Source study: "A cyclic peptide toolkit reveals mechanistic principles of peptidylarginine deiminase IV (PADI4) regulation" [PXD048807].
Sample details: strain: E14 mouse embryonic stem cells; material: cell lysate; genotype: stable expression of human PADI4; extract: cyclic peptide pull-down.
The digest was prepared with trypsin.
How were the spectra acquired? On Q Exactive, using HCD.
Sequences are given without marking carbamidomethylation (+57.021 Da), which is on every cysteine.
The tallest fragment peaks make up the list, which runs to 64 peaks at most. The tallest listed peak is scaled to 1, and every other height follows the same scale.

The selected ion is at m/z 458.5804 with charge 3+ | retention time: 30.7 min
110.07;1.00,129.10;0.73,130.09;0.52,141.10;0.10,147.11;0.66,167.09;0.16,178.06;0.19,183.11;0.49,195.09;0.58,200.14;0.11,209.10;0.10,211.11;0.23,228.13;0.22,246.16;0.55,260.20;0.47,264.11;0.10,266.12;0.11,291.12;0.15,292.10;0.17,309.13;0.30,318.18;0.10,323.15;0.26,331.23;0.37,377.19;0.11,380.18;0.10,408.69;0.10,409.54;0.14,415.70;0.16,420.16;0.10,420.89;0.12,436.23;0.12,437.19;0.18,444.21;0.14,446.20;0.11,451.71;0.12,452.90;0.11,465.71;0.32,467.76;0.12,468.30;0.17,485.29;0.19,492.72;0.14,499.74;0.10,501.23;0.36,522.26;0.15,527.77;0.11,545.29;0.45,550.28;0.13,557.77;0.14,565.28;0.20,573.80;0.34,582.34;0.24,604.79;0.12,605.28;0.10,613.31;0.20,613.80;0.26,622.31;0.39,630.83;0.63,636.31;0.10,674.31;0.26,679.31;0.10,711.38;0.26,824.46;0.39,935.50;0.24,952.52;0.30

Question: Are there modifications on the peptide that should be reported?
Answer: Nope.

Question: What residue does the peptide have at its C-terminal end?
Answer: It is lysine (K).

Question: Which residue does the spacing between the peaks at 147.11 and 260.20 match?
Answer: That is a gap of 113.09, so it matches leucine or isoleucine (L/I) (residue mass 113.08).

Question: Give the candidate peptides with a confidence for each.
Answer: {"LNGHQLENHALK": "confident, 99%"}

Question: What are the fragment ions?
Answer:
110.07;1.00 imm(H),129.10;0.73 y1-H2O,130.09;0.52 y1-NH3,141.10;0.10 unassigned,147.11;0.66 y1,167.09;0.16 internal GH-CO,178.06;0.19 unassigned,183.11;0.49 unassigned,195.09;0.58 internal GH,200.14;0.11 a2,209.10;0.10 internal HA,211.11;0.23 b2-NH3,228.13;0.22 b2,246.16;0.55 unassigned,260.20;0.47 y2,264.11;0.10 unassigned,266.12;0.11 internal HQ,291.12;0.15 unassigned,292.10;0.17 unassigned,309.13;0.30 internal NGH,318.18;0.10 unassigned,323.15;0.26 internal GHQ,331.23;0.37 y3,377.19;0.11 unassigned,380.18;0.10 unassigned,408.69;0.10 unassigned,409.54;0.14 unassigned,415.70;0.16 unassigned,420.16;0.10 unassigned,420.89;0.12 y11³⁺,436.23;0.12 internal GHQL,437.19;0.18 internal NGHQ,444.21;0.14 unassigned,446.20;0.11 unassigned,451.71;0.12 unassigned,452.90;0.11 parent-NH3³⁺,465.71;0.32 unassigned,467.76;0.12 y8-H2O²⁺,468.30;0.17 unassigned,485.29;0.19 unassigned,492.72;0.14 unassigned,499.74;0.10 unassigned,501.23;0.36 unassigned,522.26;0.15 b9²⁺,527.77;0.11 unassigned,545.29;0.45 y9²⁺,550.28;0.13 b5,557.77;0.14 b10²⁺,565.28;0.20 unassigned,573.80;0.34 y10²⁺,582.34;0.24 y5,604.79;0.12 unassigned,605.28;0.10 unassigned,613.31;0.20 unassigned,613.80;0.26 unassigned,622.31;0.39 y11-NH3²⁺,630.83;0.63 y11²⁺,636.31;0.10 unassigned,674.31;0.26 unassigned,679.31;0.10 unassigned,711.38;0.26 y6,824.46;0.39 y7,935.50;0.24 y8-NH3,952.52;0.30 y8